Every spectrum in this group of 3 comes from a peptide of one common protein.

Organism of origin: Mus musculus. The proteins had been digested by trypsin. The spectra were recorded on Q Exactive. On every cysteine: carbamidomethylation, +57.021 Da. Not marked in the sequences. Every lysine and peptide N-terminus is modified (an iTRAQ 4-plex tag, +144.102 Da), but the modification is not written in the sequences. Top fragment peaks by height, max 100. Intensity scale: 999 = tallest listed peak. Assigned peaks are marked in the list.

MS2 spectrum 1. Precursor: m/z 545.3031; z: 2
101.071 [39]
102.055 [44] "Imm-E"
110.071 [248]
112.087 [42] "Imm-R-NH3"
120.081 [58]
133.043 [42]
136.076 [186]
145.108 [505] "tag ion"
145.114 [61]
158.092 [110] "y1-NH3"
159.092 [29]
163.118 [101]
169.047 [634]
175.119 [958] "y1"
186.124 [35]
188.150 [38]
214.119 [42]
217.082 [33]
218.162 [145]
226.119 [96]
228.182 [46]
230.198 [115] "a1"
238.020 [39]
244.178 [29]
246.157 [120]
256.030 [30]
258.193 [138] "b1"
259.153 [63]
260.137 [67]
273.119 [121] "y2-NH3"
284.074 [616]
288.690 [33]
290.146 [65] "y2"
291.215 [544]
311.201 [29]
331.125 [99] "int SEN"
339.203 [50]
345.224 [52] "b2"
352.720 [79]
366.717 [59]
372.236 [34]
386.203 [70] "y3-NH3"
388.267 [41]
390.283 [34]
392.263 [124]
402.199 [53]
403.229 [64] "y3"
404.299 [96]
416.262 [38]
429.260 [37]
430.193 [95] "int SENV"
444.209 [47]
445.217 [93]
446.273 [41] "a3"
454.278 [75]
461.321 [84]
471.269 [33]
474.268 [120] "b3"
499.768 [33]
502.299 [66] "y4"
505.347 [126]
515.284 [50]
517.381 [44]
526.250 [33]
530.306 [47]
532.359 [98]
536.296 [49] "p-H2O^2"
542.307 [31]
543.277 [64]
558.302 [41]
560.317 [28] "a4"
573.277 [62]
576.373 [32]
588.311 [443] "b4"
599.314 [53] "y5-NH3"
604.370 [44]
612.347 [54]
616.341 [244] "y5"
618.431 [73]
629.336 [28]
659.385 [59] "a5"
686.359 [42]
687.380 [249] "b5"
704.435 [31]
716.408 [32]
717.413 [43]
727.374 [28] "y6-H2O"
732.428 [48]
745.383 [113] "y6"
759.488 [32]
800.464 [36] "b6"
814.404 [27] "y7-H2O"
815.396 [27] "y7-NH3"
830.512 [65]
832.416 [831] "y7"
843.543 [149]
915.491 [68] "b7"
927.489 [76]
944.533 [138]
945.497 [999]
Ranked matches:
1. LSENVIDR | 99%

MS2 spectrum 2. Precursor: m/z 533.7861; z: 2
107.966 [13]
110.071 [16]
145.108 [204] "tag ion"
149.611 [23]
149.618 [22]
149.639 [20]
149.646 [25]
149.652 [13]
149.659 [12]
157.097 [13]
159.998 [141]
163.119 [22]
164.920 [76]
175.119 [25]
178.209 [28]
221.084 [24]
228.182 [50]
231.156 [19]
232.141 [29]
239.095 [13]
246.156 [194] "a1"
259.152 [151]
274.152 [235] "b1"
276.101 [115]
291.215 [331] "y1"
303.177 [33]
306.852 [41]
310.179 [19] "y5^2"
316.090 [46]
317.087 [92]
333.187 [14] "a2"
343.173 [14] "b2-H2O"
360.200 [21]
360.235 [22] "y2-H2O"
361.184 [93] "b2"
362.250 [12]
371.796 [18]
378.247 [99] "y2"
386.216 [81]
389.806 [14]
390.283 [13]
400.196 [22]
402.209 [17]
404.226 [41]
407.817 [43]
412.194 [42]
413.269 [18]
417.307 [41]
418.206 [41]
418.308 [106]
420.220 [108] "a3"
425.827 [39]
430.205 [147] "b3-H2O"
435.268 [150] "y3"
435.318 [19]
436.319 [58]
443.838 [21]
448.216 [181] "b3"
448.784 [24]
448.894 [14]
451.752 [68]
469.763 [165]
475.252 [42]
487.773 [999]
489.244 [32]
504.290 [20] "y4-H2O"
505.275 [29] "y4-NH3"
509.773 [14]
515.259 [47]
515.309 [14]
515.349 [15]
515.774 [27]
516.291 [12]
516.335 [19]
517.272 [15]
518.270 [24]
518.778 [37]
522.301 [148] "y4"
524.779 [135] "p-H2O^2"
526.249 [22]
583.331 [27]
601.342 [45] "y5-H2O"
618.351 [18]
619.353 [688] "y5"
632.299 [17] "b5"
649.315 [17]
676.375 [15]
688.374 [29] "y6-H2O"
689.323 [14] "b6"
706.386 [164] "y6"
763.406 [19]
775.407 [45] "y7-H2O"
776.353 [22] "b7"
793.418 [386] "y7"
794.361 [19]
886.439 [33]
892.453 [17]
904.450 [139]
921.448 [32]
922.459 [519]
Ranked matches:
1. ESSPSGSK | 99%

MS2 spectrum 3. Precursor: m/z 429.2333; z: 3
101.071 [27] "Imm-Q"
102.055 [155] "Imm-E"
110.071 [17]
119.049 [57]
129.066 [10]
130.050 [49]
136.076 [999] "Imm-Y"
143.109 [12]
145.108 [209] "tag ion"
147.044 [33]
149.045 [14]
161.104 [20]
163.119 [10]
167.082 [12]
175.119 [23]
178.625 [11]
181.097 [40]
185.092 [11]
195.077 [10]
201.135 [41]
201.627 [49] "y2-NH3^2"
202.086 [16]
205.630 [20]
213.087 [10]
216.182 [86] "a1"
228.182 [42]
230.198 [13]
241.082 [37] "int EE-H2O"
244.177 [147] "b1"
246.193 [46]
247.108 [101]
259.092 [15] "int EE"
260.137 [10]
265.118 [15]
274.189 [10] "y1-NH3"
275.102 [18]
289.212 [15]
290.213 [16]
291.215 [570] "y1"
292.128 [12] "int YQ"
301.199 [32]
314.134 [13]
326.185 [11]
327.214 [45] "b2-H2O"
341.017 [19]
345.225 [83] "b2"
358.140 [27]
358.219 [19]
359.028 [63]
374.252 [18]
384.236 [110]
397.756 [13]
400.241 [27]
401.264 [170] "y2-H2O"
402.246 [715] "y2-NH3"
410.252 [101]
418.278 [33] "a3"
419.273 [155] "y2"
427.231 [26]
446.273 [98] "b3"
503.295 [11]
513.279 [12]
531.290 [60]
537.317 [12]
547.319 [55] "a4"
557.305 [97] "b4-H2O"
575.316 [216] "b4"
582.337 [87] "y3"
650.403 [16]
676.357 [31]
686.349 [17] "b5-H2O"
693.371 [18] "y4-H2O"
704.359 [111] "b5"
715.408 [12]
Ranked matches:
1. VTTEEYQK | 99%

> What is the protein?
MICOS complex subunit Mic19 (Chchd3, Q9CRB9).

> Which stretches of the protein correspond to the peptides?
LSENVIDR (28-35), ESSPSGSK (38-45), VTTEEYQK (158-165).

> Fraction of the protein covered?
11%, that is 24 of 227 residues.